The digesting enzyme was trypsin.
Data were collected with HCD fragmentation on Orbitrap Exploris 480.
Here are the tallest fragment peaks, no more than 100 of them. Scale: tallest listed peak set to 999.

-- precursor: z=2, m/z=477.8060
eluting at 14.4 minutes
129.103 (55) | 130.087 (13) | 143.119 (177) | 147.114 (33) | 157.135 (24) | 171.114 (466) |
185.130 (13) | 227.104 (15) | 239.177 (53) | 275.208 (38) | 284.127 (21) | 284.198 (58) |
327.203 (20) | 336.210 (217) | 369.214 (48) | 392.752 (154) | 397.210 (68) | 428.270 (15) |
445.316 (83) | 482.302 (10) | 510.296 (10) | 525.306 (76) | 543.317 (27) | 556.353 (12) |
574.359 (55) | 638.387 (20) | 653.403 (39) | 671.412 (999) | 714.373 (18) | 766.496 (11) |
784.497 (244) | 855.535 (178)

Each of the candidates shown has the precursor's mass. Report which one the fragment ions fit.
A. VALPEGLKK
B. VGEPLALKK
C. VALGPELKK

It's A: VALPEGLKK.

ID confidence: 99%
Fragment matches: y1 at 147.114, y2 at 275.208, y4 at 445.316, y5 at 574.359, y6 at 671.412, y6^2 at 336.210, y7 at 784.497, y7^2 at 392.752, y8 at 855.535, y8^2 at 428.270, b2 at 171.114, b3 at 284.198, b5 at 510.296, y1-18 at 129.103, y1-17 at 130.087, y5-18 at 556.353, y6-18 at 653.403, y6-18^2 at 327.203, a2 at 143.119, a5 at 482.302, internal AL-28 at 157.135, internal AL at 185.130, internal PE at 227.104, internal PEG at 284.127, internal LPEG at 397.210, internal PEGLK at 525.306